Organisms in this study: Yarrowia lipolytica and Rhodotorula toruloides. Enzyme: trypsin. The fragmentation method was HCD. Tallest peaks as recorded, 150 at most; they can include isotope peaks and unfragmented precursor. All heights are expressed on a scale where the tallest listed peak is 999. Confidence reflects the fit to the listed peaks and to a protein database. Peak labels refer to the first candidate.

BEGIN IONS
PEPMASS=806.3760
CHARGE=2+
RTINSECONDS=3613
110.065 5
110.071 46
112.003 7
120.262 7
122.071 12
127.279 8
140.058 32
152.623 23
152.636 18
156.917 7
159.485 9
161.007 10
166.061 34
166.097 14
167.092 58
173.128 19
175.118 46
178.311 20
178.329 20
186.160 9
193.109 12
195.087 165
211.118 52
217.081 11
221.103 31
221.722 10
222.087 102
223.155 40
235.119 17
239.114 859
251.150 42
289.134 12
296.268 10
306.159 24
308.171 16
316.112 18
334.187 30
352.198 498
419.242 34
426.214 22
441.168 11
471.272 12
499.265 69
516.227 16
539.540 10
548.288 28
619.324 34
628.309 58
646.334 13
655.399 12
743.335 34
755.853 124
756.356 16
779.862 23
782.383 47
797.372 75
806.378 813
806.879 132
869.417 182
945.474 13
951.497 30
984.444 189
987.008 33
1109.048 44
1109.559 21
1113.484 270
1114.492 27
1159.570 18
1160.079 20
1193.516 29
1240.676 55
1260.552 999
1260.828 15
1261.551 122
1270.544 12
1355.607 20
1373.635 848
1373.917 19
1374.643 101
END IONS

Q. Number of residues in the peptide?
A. It has 13 residues.

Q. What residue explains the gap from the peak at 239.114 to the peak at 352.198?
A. The spacing of 113.084 matches leucine or isoleucine (L/I), whose residue mass is 113.084.

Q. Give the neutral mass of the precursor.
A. Take the m/z, subtract 1.00728, multiply what remains by 2, and you get 1610.737 Da.

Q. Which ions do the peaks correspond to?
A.
mz,ion
110.071,immonium H
175.118,y1
211.118,a2
221.103,b2-H2O
223.155,int HI-CO
239.114,b2
251.150,int HI
289.134,y2-NH3
306.159,y2
334.187,b3-H2O
352.198,b3
419.242,y3
471.272,a4
499.265,b4
548.288,y4
619.324,y5
628.309,b5
743.335,b6
755.853,y12^2
756.356,y12^2+i
782.383,y6
797.372,p-H2O^2
806.378,p^2
806.879,p^2+i
869.417,y7
984.444,y8
1113.484,y9
1114.492,y9+i
1193.516,b10
1260.552,y10
1261.551,y10+i
1373.635,y11
1374.643,y11+i

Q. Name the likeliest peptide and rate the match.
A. THIFEDSYAEIMR
Reliability: 99%
Close rivals: nothing close

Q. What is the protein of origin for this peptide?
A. E3 ubiquitin-protein ligase (Rt10032_c08g3629, A0A511KGY4, Rhodotorula toruloides), residues 474 to 486; it is shared, with other genes numbering 2.